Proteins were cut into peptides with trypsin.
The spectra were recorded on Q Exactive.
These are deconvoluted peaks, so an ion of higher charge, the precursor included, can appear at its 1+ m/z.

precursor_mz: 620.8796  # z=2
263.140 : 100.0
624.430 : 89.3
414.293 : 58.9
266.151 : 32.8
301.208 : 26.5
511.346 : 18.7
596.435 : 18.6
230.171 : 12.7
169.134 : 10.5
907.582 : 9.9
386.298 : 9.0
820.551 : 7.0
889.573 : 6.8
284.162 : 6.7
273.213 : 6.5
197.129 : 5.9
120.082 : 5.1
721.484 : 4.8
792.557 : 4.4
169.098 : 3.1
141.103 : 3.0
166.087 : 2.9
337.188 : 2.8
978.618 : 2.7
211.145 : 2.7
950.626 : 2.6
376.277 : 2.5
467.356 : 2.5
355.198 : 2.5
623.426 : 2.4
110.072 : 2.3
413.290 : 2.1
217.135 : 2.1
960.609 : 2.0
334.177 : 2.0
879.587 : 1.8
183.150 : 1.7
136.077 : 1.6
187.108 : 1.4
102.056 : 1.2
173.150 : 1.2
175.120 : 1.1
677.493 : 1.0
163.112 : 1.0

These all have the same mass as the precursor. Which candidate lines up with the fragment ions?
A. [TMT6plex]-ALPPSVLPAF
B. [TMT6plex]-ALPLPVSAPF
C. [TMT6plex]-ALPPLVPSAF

[TMT6plex]-ALPLPVSAPF, candidate B.

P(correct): 99%
Annotation: 120.08 -> immonium F | 141.10 -> int AP-CO | 166.09 -> y1+ | 169.10 -> int AP | 169.13 -> int PV-CO | 183.15 -> int LP-CO | 187.11 -> int VS | 197.13 -> int PV | 211.15 -> int LP | 230.17 -> cleaved tag | 263.14 -> y2+ | 266.15 -> int PVS-H2O | 273.21 -> a1+ | 284.16 -> int PVS | 301.21 -> b1+ | 334.18 -> y3+ | 355.20 -> int PVSA | 386.30 -> a2+ | 414.29 -> b2+ | 511.35 -> b3+ | 596.44 -> a4+ | 624.43 -> b4+ | 721.48 -> b5+ | 792.56 -> a6+ | 820.55 -> b6+ | 879.59 -> a7+ | 889.57 -> b7-H2O+ | 907.58 -> b7+ | 950.63 -> a8+ | 960.61 -> b8-H2O+ | 978.62 -> b8+